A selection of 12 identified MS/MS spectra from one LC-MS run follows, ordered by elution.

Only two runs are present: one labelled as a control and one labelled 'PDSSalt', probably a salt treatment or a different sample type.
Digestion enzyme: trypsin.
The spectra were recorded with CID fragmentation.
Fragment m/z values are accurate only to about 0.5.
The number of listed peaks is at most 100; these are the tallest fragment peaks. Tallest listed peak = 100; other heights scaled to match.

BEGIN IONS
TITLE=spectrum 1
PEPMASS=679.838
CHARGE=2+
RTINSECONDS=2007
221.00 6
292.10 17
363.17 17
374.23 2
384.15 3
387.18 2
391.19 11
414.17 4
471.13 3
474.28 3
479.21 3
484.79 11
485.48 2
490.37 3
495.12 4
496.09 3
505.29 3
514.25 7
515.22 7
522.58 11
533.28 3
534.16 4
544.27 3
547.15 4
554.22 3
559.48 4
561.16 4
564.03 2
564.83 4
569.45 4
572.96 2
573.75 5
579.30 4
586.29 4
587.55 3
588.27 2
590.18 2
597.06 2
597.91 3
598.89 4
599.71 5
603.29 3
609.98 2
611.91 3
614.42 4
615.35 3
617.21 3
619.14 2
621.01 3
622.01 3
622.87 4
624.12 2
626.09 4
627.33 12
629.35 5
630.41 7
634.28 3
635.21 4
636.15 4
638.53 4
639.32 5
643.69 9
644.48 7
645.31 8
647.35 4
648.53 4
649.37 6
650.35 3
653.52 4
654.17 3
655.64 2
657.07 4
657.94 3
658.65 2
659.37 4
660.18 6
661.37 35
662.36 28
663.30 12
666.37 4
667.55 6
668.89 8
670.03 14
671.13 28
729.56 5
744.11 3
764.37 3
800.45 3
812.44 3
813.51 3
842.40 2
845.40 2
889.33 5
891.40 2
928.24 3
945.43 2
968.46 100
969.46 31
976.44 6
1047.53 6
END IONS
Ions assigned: 414.17 = y(4), 800.45 = y(8), 968.46 = y(10) +PA, 484.79 = y(10)++, 221.00 = b(2) +YG, 292.10 = b(3) +A, 391.19 = b(4) +V, 630.41 = b(7) +PAA, 945.43 = b(10) +DAE, 363.17 = a(4), 671.13 = parent-H2O++, 969.46 = y(10) M+1
Sequences that fit:
1. YGAVPAADAEPAAR (0.99)

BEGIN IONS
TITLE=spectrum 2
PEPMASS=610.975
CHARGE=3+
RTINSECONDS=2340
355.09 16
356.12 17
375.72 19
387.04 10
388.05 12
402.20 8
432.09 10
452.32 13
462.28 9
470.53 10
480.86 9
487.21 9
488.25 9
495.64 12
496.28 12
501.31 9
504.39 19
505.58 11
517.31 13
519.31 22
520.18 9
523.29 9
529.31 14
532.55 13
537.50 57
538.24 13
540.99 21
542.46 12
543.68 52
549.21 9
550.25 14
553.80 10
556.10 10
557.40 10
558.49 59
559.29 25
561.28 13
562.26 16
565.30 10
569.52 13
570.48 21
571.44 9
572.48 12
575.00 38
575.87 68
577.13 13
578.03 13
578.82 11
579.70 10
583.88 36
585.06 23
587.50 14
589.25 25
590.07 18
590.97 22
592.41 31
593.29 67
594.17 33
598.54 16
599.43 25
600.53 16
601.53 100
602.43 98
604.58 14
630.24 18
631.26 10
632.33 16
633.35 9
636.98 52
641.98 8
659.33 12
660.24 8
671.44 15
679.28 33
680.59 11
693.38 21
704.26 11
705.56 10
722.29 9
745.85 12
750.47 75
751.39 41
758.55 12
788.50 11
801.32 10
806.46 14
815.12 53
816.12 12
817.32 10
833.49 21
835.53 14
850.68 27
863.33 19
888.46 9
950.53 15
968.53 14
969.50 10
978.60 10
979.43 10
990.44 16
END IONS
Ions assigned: 550.25 = y(4), 679.28 = y(5) +E, 750.47 = y(6) +A, 863.33 = y(7) +I, 537.50 = y(9)++ +PI, 601.53 = y(10)++ +K, 636.98 = y(11)++ +A, 693.38 = y(12)++ +I, 815.12 = y(14)++ +QD, 543.68 = y(14)+++, 850.68 = y(15)++ +A, 630.24 = b(6), 758.55 = b(7) +K, 968.53 = b(9) +PI, 577.13 = b(11)++ +IA, 751.39 = y(6) M+1, 969.50 = b(9) M+1
Sequences that fit:
1. MAQDIAKPIIAENC(cam)EK (0.99)

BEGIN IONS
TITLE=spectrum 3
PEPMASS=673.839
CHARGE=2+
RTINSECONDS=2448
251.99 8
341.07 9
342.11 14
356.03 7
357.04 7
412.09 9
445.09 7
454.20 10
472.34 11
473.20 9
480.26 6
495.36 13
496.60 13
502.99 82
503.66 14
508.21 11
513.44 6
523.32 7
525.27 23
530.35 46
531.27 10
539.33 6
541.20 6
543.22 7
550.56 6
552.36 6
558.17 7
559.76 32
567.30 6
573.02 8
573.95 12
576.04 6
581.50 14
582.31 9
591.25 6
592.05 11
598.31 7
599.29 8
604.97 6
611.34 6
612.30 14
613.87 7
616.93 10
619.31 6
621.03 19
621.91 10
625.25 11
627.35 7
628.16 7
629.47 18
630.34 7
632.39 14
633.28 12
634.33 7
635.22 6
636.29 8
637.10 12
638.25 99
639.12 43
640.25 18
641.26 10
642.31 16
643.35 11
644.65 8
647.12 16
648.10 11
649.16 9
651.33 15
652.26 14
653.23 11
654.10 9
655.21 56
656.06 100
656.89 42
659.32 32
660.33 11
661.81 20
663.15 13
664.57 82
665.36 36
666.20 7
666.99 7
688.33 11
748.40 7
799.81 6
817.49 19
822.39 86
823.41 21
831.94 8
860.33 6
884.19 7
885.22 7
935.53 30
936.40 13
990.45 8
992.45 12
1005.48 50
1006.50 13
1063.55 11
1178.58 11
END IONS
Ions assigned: 530.35 = y(5), 659.32 = y(6) +E, 822.39 = y(7) +Y, 935.53 = y(8) +L, 1063.55 = y(9) +Q, 1178.58 = y(10) +D, 638.25 = y(11)++ +P, 525.27 = b(5), 688.33 = b(6) +Y, 817.49 = b(7) +E, 642.31 = y(6)-NH3, 508.21 = b(5)-NH3, 412.09 = b(4) or y(7)++, 664.57 = parent-H2O++, 531.27 = y(5) M+1, 660.33 = y(6) M+1, 823.41 = y(7) M+1, 936.40 = y(8) M+1
Sequences that fit:
1. APDQLYEGGLQR (0.99)

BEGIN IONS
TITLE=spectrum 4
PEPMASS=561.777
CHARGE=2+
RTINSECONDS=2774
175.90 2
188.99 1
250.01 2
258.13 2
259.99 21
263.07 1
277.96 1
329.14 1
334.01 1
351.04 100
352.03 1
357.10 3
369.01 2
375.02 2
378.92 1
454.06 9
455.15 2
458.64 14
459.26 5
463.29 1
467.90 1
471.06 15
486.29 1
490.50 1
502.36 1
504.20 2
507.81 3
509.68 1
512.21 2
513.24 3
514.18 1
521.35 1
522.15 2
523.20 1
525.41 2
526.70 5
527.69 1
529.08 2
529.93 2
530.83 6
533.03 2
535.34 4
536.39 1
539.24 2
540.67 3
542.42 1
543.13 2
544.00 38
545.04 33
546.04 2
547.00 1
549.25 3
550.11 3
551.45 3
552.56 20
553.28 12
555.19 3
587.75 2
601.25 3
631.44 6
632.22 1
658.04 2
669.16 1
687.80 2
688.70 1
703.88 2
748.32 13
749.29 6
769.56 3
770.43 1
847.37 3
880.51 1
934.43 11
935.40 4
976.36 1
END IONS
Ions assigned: 454.06 = y(4), 601.25 = y(5) +F, 748.32 = y(6) +F, 847.37 = y(7) +V, 934.43 = y(8) +S, 458.64 = y(8)-H2O++, 357.10 = b(4)-H2O, 552.56 = parent-H2O++, 455.15 = y(4) M+1, 749.29 = y(6) M+1, 935.40 = y(8) M+1
Sequences that fit:
1. TSSVFFSGYK (0.99)

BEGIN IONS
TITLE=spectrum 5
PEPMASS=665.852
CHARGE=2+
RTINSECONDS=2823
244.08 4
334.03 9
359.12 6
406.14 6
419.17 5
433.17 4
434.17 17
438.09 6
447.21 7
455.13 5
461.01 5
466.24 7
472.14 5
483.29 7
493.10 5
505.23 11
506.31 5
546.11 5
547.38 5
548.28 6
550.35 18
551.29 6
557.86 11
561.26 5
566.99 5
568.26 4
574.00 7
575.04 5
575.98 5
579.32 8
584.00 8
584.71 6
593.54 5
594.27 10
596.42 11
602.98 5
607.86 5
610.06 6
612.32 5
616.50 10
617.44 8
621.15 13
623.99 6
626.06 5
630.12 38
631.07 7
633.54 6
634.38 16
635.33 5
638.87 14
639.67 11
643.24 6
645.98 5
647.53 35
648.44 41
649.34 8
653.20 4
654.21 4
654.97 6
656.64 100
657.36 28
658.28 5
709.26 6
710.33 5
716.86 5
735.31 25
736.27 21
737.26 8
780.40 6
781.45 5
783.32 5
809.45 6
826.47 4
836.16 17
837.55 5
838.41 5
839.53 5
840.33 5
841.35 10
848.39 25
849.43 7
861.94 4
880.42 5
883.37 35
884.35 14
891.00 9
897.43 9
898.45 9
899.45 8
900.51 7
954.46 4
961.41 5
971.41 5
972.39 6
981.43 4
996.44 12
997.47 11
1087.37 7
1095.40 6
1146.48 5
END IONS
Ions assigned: 434.17 = y(4), 505.23 = y(5) +A, 634.38 = y(6) +E, 735.31 = y(7) +T, 848.39 = y(8) +L, 961.41 = y(9) +L, 1146.48 = y(11) +AN, 483.29 = b(5), 596.42 = b(6) +L, 826.47 = b(8) +TE, 897.43 = b(9) +A, 954.46 = b(10) +G, 466.24 = b(5)-NH3, 579.32 = b(6)-NH3, 809.45 = b(8)-NH3, 880.42 = b(9)-NH3, 656.64 = parent-H2O++, 506.31 = y(5) M+1, 635.33 = y(6) M+1, 849.43 = y(8) M+1
Sequences that fit:
1. LAANLLTEAGSDR (0.99)

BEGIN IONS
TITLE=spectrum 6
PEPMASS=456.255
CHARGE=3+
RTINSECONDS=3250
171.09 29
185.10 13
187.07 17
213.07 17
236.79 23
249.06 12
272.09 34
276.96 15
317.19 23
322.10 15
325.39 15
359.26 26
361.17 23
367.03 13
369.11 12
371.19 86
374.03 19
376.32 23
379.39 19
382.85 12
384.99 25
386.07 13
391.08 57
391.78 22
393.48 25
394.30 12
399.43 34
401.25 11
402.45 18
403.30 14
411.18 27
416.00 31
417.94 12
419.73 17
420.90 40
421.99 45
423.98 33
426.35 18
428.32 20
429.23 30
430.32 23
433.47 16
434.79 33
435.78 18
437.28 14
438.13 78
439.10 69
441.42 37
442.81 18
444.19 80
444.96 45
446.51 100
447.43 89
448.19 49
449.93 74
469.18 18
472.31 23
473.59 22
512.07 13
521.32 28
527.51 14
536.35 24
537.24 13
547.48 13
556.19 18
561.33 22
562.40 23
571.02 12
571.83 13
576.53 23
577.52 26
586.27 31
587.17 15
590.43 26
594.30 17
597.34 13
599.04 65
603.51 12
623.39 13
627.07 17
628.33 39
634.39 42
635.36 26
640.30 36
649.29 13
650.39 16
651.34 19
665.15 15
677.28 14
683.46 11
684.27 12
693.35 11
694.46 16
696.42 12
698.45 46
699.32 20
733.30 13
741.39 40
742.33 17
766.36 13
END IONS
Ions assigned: 472.31 = y(4), 586.27 = y(5) +N, 733.30 = y(6) +M(ox), 423.98 = y(7)++ +I, 599.04 = y(11)++, 171.09 = b(2) +VA, 521.32 = b(6), 391.08 = b(8)++ +IM(ox), 634.39 = b(7) or y(12)++, 587.17 = y(5) M+1
Sequences that fit:
1. VAGPPVIM(ox)NPISR (0.90)

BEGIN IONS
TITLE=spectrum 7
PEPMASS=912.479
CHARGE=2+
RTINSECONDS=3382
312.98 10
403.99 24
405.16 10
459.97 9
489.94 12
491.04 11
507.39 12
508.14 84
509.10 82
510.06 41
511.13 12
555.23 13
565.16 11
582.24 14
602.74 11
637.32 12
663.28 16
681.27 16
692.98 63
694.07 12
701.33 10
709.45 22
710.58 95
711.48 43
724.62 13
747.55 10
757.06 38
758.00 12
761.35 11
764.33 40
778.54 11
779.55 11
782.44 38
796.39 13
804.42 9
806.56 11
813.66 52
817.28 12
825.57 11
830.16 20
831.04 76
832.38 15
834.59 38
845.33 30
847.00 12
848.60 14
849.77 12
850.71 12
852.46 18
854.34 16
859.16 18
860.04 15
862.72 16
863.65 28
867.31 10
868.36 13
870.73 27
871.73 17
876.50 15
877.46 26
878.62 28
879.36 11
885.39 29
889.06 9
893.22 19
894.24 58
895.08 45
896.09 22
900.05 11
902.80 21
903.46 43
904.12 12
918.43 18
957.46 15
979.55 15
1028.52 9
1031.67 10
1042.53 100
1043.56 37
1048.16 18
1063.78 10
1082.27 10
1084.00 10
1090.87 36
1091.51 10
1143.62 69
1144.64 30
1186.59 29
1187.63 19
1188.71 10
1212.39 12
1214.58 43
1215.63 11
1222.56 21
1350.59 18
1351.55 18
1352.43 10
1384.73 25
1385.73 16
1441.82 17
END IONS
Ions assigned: 761.35 = y(7), 832.38 = y(8) +A, 1042.53 = y(10) +PL, 1143.62 = y(11) +T, 1214.58 = y(12) +A, 1384.73 = y(14) +GL, 692.98 = y(14)++, 1441.82 = y(15) +G, 834.59 = y(17)++ +PE, 681.27 = b(8), 782.44 = b(9) +T, 879.36 = b(10) +P, 1063.78 = b(12) +LA, 663.28 = b(8)-H2O, 764.33 = b(9)-H2O, 582.24 = a(7), 903.46 = parent-H2O++, 1043.56 = y(10) M+1, 1144.64 = y(11) M+1, 1215.63 = y(12) M+1, 1385.73 = y(14) M+1
Sequences that fit:
1. VGPEGGLATPLATEAEGVR (0.98)

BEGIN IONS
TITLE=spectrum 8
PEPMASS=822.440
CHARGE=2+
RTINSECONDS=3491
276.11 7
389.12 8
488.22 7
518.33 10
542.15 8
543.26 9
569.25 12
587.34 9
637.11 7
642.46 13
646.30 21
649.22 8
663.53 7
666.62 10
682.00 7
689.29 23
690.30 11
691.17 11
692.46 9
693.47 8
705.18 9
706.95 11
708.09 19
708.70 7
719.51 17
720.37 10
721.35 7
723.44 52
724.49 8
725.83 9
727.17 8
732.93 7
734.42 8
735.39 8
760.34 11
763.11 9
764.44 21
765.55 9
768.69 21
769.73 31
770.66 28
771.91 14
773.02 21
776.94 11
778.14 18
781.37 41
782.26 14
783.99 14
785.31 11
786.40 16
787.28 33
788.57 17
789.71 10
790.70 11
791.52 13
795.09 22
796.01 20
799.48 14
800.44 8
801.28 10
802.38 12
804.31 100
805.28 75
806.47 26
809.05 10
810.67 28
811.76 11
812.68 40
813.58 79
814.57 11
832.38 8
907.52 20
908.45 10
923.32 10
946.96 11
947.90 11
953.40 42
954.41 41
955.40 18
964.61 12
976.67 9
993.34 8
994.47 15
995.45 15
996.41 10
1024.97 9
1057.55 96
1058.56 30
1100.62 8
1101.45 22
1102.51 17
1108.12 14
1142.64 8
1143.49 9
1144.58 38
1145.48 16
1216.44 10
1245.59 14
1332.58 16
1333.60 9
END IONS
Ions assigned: 276.11 = y(2) +TR, 389.12 = y(3) +L, 518.33 = y(4) +E, 646.30 = y(6) +GA, 832.38 = y(7) +W, 1057.55 = y(9) +PQ, 1144.58 = y(10) +S, 1245.59 = y(11) +T, 1332.58 = y(12) +S, 723.44 = y(13)++ +I, 773.02 = y(14)++ +V, 587.34 = b(6), 569.25 = b(6)-H2O, 813.58 = parent-H2O++, 1058.56 = y(9) M+1, 1145.48 = y(10) M+1, 1333.60 = y(12) M+1
Sequences that fit:
1. VVISTSPQWGAELTR (0.99)

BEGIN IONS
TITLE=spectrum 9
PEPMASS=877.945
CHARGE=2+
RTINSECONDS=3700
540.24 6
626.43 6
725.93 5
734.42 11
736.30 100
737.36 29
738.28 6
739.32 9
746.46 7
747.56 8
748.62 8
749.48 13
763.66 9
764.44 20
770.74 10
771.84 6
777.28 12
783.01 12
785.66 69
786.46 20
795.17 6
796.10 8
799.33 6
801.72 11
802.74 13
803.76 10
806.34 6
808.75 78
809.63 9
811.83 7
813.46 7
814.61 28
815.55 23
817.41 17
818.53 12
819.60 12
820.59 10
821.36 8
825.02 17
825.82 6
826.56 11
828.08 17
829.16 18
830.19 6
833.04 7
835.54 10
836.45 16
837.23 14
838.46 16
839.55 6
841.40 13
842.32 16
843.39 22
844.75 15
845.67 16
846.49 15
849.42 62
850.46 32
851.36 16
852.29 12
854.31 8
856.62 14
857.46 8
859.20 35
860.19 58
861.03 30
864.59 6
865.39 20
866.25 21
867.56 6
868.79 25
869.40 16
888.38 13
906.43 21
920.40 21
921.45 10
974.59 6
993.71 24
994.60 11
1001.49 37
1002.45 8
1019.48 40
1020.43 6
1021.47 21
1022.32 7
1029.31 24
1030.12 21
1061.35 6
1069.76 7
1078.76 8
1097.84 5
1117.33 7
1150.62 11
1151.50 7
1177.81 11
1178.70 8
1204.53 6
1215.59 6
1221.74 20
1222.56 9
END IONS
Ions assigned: 540.24 = y(4), 736.30 = y(6) +PV, 849.42 = y(7) +L, 920.40 = y(8) +A, 1021.47 = y(9) +T, 1150.62 = y(10) +E, 734.42 = b(7), 906.43 = b(9) +TA, 1019.48 = b(10) +L, 1215.59 = b(12) +PV, 1204.53 = y(11)-NH3, 817.41 = b(8)-H2O, 888.38 = b(9)-H2O, 1001.49 = b(10)-H2O, 737.36 = y(6) M+1, 850.46 = y(7) M+1, 921.45 = y(8) M+1, 1002.45 = b(10)-H2O M+1, 1020.43 = b(10) M+1, 1022.32 = y(9) M+1, 1151.50 = y(10) M+1
Sequences that fit:
1. VYSLAAETALPVDDYK (0.99)

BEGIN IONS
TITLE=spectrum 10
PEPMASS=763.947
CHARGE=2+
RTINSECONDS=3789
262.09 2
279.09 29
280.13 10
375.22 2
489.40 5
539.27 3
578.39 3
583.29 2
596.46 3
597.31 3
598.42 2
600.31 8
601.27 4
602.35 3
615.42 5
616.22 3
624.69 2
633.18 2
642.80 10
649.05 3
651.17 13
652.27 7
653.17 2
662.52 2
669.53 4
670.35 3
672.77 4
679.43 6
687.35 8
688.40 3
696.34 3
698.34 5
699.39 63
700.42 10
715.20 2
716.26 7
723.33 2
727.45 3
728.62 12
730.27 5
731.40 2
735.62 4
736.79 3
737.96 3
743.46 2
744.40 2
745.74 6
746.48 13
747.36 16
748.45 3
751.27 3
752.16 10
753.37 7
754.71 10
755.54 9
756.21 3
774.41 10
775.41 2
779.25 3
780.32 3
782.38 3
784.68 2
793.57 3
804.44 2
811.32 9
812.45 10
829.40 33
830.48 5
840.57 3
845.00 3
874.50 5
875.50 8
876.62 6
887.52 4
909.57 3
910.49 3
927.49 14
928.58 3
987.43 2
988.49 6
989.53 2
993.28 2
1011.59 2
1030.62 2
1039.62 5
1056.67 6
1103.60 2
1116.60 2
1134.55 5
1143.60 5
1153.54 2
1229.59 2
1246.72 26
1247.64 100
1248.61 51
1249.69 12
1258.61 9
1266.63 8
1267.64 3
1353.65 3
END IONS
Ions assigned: 600.31 = y(6), 687.35 = y(7) +S, 774.41 = y(8) +S, 887.52 = y(9) +L, 988.49 = y(10) +T, 1116.60 = y(11) +Q, 728.62 = y(14)++ +LLL, 539.27 = b(5), 840.57 = b(8) +TLS, 927.49 = b(9) +S, 583.29 = y(6)-NH3, 909.57 = b(9)-H2O, 910.49 = b(9)-NH3, 812.45 = a(8), 754.71 = parent-H2O++, 688.40 = y(7) M+1, 775.41 = y(8) M+1, 928.58 = b(9) M+1, 989.53 = y(10) M+1
Sequences that fit:
1. ALLLQTLSSPVASAR (0.90)

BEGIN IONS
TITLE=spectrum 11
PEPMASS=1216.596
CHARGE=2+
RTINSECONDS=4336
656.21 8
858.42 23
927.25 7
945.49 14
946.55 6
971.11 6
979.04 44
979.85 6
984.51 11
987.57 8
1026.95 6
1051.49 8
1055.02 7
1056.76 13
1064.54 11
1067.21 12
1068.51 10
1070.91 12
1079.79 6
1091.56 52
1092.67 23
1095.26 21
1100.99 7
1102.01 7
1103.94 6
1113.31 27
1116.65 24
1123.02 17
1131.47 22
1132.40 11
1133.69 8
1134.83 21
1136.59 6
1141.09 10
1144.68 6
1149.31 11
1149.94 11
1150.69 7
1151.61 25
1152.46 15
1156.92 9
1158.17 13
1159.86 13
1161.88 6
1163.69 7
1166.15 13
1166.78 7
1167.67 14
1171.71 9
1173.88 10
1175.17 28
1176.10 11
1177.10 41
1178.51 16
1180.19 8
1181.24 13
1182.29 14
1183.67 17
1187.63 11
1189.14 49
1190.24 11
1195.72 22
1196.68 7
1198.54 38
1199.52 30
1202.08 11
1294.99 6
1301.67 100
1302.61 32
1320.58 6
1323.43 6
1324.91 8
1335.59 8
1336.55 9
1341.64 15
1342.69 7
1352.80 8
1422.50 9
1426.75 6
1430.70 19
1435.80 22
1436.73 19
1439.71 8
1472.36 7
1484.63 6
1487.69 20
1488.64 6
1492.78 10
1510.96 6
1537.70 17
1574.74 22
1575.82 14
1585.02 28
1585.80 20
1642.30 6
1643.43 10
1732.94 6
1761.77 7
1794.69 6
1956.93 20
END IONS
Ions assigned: 1091.56 = y(11), 1301.67 = y(13) +PI, 1430.70 = y(14) +E, 1487.69 = y(15) +G, 1574.74 = y(16) +S, 1956.93 = y(20), 979.04 = y(20)++, 1116.65 = y(23)++ +SST, 858.42 = b(9), 945.49 = b(10) +S, 1131.47 = b(12) +GE, 1341.64 = b(14) +PI, 1187.63 = y(12)-NH3, 927.25 = b(10)-H2O, 946.55 = b(10) M+1, 1092.67 = y(11) M+1, 1132.40 = b(12) M+1, 1302.61 = y(13) M+1, 1342.69 = b(14) M+1, 1488.64 = y(15) M+1, 1575.82 = y(16) M+1
Sequences that fit:
1. (ac)-SASSTPVDASGEPIPTSSVLMAASK (0.90)

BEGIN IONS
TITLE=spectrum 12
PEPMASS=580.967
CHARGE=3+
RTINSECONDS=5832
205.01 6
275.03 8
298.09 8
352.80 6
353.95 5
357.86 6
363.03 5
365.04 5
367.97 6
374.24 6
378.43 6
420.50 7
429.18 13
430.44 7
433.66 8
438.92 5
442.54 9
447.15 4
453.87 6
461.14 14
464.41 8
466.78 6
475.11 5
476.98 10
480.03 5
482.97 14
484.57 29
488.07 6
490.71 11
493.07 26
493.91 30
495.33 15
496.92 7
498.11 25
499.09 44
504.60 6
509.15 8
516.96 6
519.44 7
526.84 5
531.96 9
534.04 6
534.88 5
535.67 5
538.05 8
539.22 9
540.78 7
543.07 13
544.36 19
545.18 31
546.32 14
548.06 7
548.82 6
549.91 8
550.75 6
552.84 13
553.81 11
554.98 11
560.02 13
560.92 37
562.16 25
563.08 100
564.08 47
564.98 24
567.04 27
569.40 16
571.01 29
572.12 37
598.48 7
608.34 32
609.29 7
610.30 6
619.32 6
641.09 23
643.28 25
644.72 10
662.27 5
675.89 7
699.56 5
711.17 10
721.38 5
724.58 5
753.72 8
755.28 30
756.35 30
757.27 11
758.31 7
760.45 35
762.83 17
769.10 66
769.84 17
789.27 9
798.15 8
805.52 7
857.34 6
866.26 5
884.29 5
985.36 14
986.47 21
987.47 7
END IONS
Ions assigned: 275.03 = y(3) +GAK, 374.24 = y(4) +V, 461.14 = y(5) +S, 608.34 = y(6) +F, 755.28 = y(7) +F, 549.91 = y(10)++ +ITE, 769.10 = y(14)++, 205.01 = b(2) +GM(ox), 544.36 = b(5) +PLE, 643.28 = b(6) +V, 756.35 = b(7) +I, 857.34 = b(8) +T, 429.18 = b(8)++, 986.47 = b(9) +E, 493.91 = b(9)++, 641.09 = b(11)++ +FF, 762.83 = b(14)++ +SVG, 798.15 = b(15)++ +A, 609.29 = y(6) M+1, 757.27 = b(7) M+1, 987.47 = b(9) M+1
Sequences that fit:
1. GM(ox)PLEVITEFFSVGAK (0.99)